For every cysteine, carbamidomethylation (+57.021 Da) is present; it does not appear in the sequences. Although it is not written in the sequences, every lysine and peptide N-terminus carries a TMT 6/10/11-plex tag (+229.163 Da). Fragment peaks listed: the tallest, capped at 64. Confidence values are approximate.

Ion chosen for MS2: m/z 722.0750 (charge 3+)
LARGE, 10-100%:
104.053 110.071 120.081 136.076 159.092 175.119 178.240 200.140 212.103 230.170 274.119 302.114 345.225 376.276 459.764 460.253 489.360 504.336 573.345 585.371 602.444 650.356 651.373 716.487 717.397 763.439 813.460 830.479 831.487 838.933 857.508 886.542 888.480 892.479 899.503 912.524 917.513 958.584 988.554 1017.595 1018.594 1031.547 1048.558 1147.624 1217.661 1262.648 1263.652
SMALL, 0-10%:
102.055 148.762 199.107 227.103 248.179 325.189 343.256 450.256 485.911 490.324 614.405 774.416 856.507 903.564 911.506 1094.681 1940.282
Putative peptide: LTESGLSMVDWNLIK
Estimated confidence: 99%
Modified residues: only the fixed ones | Precursor mass error: +0.8 ppm | Intensity explained: 54% | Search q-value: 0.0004 | Taxon: Felis catus | Precursor neutral mass: 2163.203 Da | Stretches of unproven order: T2-E3, S4-G5
Annotation: 376.276 is y1, 489.360 is y2, 159.092 is imm. W, 917.513 is b7, 1263.652 is b10 iso1, 230.170 is tag ion, 602.444 is y3, 1262.648 is b10, 716.487 is y4, 899.503 is b7-H2O, 717.397 is b5, 1048.558 is b8, 830.479 is b6, 1018.594 is y6 iso1, 104.053 is imm. M, 1017.595 is y6, 1147.624 is b9, 573.345 is b3, 274.119 is DW-CO internal, 302.114 is DW internal, 343.256 is b1, 102.055 is imm. E

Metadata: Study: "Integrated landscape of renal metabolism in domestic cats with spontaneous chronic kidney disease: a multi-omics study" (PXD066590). Taxonomy: Felis catus. Proteins were subjected to digestion with trypsin. Instrument used: Orbitrap Fusion Lumos.